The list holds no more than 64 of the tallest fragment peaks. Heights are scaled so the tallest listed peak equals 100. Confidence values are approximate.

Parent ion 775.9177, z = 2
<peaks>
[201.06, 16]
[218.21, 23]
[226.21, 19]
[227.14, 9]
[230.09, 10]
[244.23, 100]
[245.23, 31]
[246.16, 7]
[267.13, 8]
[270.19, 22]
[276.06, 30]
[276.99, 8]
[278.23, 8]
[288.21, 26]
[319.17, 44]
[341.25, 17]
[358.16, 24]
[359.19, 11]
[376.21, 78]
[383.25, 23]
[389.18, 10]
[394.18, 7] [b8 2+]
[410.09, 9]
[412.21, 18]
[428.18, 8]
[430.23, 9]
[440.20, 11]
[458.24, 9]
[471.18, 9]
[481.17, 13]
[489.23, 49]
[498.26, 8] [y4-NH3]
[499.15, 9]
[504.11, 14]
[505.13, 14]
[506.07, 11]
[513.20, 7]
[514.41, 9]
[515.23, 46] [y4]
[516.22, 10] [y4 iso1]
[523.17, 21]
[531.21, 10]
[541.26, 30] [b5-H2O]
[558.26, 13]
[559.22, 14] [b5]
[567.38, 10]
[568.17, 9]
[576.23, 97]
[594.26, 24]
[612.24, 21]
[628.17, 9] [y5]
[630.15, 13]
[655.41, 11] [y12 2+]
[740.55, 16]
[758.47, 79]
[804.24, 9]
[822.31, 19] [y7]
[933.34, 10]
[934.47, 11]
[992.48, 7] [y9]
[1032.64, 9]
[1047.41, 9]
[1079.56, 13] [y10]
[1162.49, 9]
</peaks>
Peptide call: KITESGIGHIPQDR
Assignment confidence: strong
Formula: C66H111N21O22; Theoretical neutral mass: 1549.8213 Da; Precursor error: -0.3 ppm; Backbone bonds with an ion: 7 of 13; From protein: Guanosine import ATP-binding protein NupO (nupO, O05253); Location: 328-341; Neutral mass: 1549.821 Da; Order taken from the database: K1-I2, T3-E4, G6-I7, P11-R14

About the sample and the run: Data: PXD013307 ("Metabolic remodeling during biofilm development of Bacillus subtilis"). The sample is from Bacillus subtilis subsp. subtilis NCIB 3610 = ATCC 6051 = DSM 10. Sample conditions: strain: NCIB 3610; material: pellicle biofilm cells; time: 32 h. The proteins underwent trypsin digestion. Precursors were fragmented using HCD. The fragment scans are low resolution (about ±0.5 m/z).